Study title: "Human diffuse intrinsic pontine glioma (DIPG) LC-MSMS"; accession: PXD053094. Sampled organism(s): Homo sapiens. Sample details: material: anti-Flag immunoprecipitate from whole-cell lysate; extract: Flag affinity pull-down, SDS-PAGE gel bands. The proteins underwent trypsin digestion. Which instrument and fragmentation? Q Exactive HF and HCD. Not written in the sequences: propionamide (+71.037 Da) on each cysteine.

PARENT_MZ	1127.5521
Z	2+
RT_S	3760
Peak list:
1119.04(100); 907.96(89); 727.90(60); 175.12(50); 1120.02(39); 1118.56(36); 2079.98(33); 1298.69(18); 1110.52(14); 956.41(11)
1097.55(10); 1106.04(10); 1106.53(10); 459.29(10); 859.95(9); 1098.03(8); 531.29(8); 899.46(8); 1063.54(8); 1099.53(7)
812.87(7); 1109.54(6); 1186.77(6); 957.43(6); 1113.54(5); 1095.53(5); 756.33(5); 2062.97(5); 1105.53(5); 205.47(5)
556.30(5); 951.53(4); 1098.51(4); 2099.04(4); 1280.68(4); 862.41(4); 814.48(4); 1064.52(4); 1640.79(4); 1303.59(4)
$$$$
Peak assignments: 175.12: y1+ +R | 531.29: y5+ | 814.48: y8+ +ALV | 951.53: y9+ +H | 1298.69: y12+ +PYS | 727.90: y13++ +R | 907.96: y17++ | 956.41: b9+ | 756.33: b14++ | 812.87: b15++ +L | 862.41: b16++ +V | 2079.98: b20+ | 1280.68: y12-H2O+ | 899.46: y17-NH3++ | 2062.97: b20-NH3+ | 1119.04: precursor-NH3++
Peptide: NID[Dehydrated]DGTSDRPYSHALVAGIDR
ID confidence: 20%
Also possible: NIDD[Dehydrated]GTSDRPYSHALVAGIDR (prob. 20%); none of these (prob. 60%)
The doubt is over which residue is modified.